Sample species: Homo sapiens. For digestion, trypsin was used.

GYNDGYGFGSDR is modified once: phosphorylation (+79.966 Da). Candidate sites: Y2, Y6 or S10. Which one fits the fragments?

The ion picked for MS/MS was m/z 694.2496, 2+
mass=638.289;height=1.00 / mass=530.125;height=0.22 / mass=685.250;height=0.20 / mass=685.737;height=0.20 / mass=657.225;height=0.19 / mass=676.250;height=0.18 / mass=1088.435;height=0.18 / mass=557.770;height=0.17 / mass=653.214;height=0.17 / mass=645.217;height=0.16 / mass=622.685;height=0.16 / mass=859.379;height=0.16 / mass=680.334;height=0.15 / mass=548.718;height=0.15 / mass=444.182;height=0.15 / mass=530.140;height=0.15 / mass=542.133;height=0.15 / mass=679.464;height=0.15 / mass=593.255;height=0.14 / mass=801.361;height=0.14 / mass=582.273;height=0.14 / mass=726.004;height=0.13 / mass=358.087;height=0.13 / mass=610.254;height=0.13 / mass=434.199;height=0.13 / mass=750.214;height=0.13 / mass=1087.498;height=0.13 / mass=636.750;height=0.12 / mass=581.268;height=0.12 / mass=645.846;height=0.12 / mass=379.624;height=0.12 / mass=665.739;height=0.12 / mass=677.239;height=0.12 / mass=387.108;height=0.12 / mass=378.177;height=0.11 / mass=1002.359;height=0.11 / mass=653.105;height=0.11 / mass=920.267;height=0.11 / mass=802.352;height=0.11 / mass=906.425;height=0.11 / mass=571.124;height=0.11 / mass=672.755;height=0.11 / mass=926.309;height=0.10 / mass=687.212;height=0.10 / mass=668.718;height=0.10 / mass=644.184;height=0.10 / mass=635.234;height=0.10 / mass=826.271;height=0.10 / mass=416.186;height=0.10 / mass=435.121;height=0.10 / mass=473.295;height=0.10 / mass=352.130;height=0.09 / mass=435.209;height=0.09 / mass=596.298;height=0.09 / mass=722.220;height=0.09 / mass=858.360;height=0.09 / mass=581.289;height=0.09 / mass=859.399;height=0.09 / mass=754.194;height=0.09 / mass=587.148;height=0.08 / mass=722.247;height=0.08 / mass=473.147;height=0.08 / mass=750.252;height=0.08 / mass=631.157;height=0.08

The modification is placed on Y2, which gives GY[+79.9663]NDGYGFGSDR. b(4) at 530.125 and b(5) at 587.148 can be explained by Y2 but not by Y6. What is seen for y(4) at 434.199, b(4) at 530.125 and y(6) at 638.289 fits Y2 and does not fit S10.

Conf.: 0.99
Peak identities: 387.108: a(3); 416.186: y(4)-H2O; 434.199: y(4); 530.125: b(4); 581.268: y(5); 587.148: b(5); 638.289: y(6); 657.225: y(11)-NH3(2+); 665.739: y(11)(2+); 685.250: precursor-H2O(2+); 685.737: precursor-NH3(2+); 722.220: a(6); 750.214: b(6)